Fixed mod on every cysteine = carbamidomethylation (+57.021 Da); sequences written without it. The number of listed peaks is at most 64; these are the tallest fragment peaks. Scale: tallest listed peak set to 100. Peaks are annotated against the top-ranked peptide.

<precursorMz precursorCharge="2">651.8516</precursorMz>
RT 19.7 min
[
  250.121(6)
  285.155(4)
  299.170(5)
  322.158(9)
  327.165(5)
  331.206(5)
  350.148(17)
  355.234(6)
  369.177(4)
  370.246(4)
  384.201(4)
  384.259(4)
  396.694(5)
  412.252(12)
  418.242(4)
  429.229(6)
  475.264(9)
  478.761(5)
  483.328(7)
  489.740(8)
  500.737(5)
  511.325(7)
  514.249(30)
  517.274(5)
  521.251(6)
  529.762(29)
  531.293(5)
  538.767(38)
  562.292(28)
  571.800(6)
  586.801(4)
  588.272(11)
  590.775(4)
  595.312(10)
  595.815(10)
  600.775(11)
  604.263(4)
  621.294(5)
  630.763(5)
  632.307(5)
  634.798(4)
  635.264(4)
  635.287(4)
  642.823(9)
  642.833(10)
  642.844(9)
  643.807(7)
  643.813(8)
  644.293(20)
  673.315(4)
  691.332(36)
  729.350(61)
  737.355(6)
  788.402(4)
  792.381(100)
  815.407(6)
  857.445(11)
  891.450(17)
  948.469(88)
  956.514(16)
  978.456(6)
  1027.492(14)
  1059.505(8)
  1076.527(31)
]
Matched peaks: internal QGV (285.155); internal LQG (299.170); y3 (331.206); b3 (355.234); a4 (384.259); y8++ (396.694); b4 (412.252); y4 (418.242); y5 (475.264); a5 (483.328); b5 (511.325); y11-H2O++ (529.762); y11++ (538.767); y6 (562.292); y12-NH3++ (586.801); y12++ (595.312); y12++ isotope (595.815); prec-H2O++ (642.844); y7-H2O (673.315); y7 (691.332); y8 (792.381); y9 (891.450); y10 (948.469); y11-NH3 (1059.505); y11 (1076.527)
Leading candidate: LLQGVTESGSGVR
P(correct): 99%
Monoisotopic mass: 1301.6939 Da; Precursor mass error: -4.1 ppm; Backbone bonds with an ion: 10 of 12; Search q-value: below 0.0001; Measured neutral mass: 1301.689 Da; Stretches of unproven order: G11-R13

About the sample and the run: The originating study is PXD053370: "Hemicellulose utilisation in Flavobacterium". The biological source of the sample is Flavobacterium sp. F52. Sample details: strain: DSM2064 (UW101); material: whole cells; medium: minimal A medium with xyloglucan. Digested with trypsin. Instrument: Orbitrap Fusion.